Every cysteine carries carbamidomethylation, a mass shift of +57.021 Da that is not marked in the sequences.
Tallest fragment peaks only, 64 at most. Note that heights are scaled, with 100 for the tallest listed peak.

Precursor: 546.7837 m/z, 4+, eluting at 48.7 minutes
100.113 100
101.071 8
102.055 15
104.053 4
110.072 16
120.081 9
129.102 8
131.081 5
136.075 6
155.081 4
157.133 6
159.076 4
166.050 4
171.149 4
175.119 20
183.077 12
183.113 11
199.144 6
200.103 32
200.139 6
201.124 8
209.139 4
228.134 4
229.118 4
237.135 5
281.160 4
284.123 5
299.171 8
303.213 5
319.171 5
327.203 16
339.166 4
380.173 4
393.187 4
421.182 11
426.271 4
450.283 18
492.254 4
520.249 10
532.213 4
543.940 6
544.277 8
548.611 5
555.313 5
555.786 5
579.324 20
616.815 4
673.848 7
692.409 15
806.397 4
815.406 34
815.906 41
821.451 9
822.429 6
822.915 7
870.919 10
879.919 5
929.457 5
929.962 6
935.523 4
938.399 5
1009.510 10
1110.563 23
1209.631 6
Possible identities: no confident match

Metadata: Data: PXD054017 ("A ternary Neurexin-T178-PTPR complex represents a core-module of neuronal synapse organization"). The study covers Mus musculus and Rattus norvegicus. Proteins were digested with trypsin.